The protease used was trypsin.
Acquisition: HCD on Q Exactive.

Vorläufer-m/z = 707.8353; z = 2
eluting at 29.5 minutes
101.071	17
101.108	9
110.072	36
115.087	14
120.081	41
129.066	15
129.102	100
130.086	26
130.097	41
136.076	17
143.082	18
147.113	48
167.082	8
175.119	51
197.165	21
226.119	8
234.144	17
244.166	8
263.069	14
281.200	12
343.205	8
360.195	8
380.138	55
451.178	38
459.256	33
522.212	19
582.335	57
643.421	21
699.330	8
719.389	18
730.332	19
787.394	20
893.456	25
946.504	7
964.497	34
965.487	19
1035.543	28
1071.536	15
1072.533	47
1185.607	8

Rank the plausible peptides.
[Gln->pyro-Glu]-QMHAASSHPAAPAR
Confidence in the match: 0.99

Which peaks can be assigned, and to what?
y1: 175.119
y3: 343.205
y6: 582.335
y7: 719.389
y7(2+): 360.195
y9: 893.456
y10: 964.497
y11: 1035.543
b3: 380.138
b4: 451.178
b5: 522.212
p-17(2+): 699.330
immonium Q: 101.071
immonium H: 110.072